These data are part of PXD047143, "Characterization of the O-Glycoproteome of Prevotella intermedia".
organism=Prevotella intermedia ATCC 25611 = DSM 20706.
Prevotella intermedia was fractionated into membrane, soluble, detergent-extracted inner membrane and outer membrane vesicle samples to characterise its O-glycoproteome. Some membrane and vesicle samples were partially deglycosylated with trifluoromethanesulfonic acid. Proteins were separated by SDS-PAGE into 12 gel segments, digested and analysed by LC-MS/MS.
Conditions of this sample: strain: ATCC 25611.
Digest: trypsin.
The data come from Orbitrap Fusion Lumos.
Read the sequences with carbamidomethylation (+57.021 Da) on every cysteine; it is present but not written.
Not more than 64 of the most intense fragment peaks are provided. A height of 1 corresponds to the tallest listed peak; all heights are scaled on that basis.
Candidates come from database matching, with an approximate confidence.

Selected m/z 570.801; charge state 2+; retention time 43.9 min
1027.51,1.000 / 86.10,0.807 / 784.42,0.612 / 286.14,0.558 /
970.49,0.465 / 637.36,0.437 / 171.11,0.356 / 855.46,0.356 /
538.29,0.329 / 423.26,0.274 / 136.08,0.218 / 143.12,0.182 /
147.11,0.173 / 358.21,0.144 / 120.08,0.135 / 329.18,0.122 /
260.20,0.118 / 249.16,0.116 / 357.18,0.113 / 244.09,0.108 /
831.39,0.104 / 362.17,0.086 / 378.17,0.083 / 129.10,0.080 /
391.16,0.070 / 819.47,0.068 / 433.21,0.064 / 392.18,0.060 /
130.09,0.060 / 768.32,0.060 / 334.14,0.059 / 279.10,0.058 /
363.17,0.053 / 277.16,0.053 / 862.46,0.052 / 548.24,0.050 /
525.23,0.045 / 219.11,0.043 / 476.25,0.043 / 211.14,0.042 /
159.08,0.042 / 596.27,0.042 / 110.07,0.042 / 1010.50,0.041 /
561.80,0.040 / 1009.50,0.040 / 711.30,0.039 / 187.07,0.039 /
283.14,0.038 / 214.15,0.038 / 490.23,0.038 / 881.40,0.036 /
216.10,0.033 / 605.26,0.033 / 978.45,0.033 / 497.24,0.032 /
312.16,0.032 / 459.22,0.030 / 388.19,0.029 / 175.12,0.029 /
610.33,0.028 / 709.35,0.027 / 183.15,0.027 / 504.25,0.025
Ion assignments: 86.10 is immonium L/I, 120.08 is immonium F, 129.10 is y1-H2O+, 130.09 is y1-NH3+, 136.08 is immonium Y, 143.12 is a2+, 147.11 is y1+, 159.08 is DA-CO internal, 171.11 is b2+, 187.07 is DA internal, 219.11 is AF internal, 244.09 is GDA internal, 249.16 is YL-CO internal, 260.20 is y2+, 277.16 is YL internal, 279.10 is DY internal, 286.14 is b3+, 329.18 is a4+, 334.14 is DAF internal, 357.18 is b4+, 362.17 is FVD internal, 378.17 is VDY internal, 391.16 is GDAF internal, 392.18 is DYL internal, 423.26 is y3+, 433.21 is DAFV internal, 476.25 is a5+, 504.25 is b5+, 525.23 is FVDY internal, 538.29 is y4+, 561.80 is precursor-H2O++, 637.36 is y5+, 784.42 is y6+, 855.46 is y7+, 881.40 is b8+, 970.49 is y8+, 1009.50 is y9-H2O+, 1010.50 is y9-H2O+ M+1, 1027.51 is y9+
Candidate: LGDAFVDYLK
Match probability: 0.99
Next best: none found
Modified residues: none; Monoisotopic mass: 1139.5863 Da; Share of listed intensity explained: 87%; Bond coverage: 9 of 9; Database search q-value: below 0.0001; Neutral mass: 1139.587 Da; Residues the ladder does not order: none